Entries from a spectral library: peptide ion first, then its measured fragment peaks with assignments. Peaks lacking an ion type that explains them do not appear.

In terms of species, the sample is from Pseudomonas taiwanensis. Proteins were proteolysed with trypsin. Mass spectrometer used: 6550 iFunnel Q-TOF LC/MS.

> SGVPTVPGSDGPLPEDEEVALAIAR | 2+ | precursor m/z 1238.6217
> 70.0642 (rel. 7) <imm(P)>
> 72.0788 (rel. 4) <imm(V)>
> 155.0802 (rel. 4) <internal PG>
> 175.1190 (rel. 8) <y1>
> 181.0961 (rel. 15) <internal PT-H2O>
> 199.1080 (rel. 16) <internal PT>
> 216.1342 (rel. 14) <a3>
> 244.1301 (rel. 7) <b3>
> 246.1570 (rel. 12) <y2>
> 280.1670 (rel. 16) <internal VPT-H2O>
> 298.1742 (rel. 14) <internal VPT>
> 341.1798 (rel. 4) <b4>
> 359.2414 (rel. 6) <y3>
> 424.2186 (rel. 13) <b5-H2O>
> 430.2784 (rel. 12) <y4>
> 442.2296 (rel. 8) <b5>
> 513.3001 (rel. 22) <a6>
> 523.2867 (rel. 68) <b6-H2O>
> 541.2971 (rel. 100) <b6>
> 782.4069 (rel. 7) <b9>
> 897.4265 (rel. 3) <b10>
> 959.9891 (rel. 4) <y19-NH3²⁺>
> 968.4910 (rel. 50) <y19²⁺>
> 968.9936 (rel. 72) <y19²⁺+i>
> 971.5527 (rel. 3) <y9>
> 1018.0267 (rel. 11) <y20²⁺>
> 1108.5751 (rel. 4) <y22-NH3²⁺>
> 1117.0688 (rel. 49) <y22²⁺>
> 1164.5914 (rel. 5) <b13>
> 1166.5981 (rel. 4) <y23²⁺>
> 1215.6071 (rel. 4) <y11>
> 1229.6252 (rel. 6) <precursor-H2O²⁺>
> 1312.6741 (rel. 15) <y12>
Confidence in the match: confident

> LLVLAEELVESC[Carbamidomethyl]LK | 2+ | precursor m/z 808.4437
> 72.0800 (rel. 30) <imm(V)>
> 86.0959 (rel. 43) <imm(L/I)>
> 102.0546 (rel. 15) <imm(E)>
> 147.1116 (rel. 34) <y1>
> 199.1796 (rel. 52) <a2>
> 213.1590 (rel. 26) <internal LV>
> 227.1742 (rel. 100) <b2>
> 243.1359 (rel. 11) <internal EL>
> 284.1989 (rel. 10) <internal VLA>
> 326.2436 (rel. 80) <b3>
> 397.2820 (rel. 32) <internal LVLA>
> 420.2276 (rel. 16) <y3>
> 439.3280 (rel. 13) <b4>
> 482.3714 (rel. 12) <a5>
> 507.2575 (rel. 45) <y4>
> 510.3608 (rel. 22) <b5>
> 636.3021 (rel. 30) <y5>
> 639.4060 (rel. 18) <b6>
> 735.3725 (rel. 31) <y6>
> 768.4509 (rel. 18) <b7>
> 848.4595 (rel. 11) <y7>
> 881.5320 (rel. 19) <b8>
> 977.4968 (rel. 11) <y8>
> 1106.5355 (rel. 35) <y9>
> 1177.5762 (rel. 44) <y10>
> 1290.6595 (rel. 26) <y11>
Confidence in the match: confident

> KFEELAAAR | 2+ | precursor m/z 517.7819
> 84.0802 (rel. 100) <imm(K-NH3)>
> 86.0961 (rel. 15) <imm(L/I)>
> 101.1067 (rel. 5) <a1>
> 102.0543 (rel. 11) <imm(E)>
> 175.1198 (rel. 13) <y1>
> 259.1425 (rel. 12) <b2-NH3>
> 276.1691 (rel. 8) <b2>
> 317.1919 (rel. 14) <y3>
> 388.2319 (rel. 23) <y4>
> 509.2749 (rel. 23) <precursor-NH3²⁺>
> 630.3519 (rel. 16) <y6>
> 759.3976 (rel. 39) <y7>
> 906.4653 (rel. 23) <y8>
Confidence in the match: confident

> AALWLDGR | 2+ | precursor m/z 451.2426
> 86.0964 (rel. 100) <imm(L/I)>
> 88.0399 (rel. 3) <imm(D)>
> 115.0872 (rel. 14) <a2>
> 159.0919 (rel. 18) <imm(W)>
> 175.1187 (rel. 8) <y1>
> 185.1283 (rel. 5) <internal AL>
> 232.1396 (rel. 19) <y2>
> 256.1685 (rel. 5) <b3>
> 272.1746 (rel. 7) <internal LW-CO>
> 300.1695 (rel. 6) <internal LW>
> 347.1668 (rel. 9) <y3>
> 380.2131 (rel. 16) <y6²⁺>
> 442.2409 (rel. 6) <b4>
> 460.2495 (rel. 36) <y4>
> 646.3300 (rel. 27) <y5>
> 759.4151 (rel. 8) <y6>
Confidence in the match: confident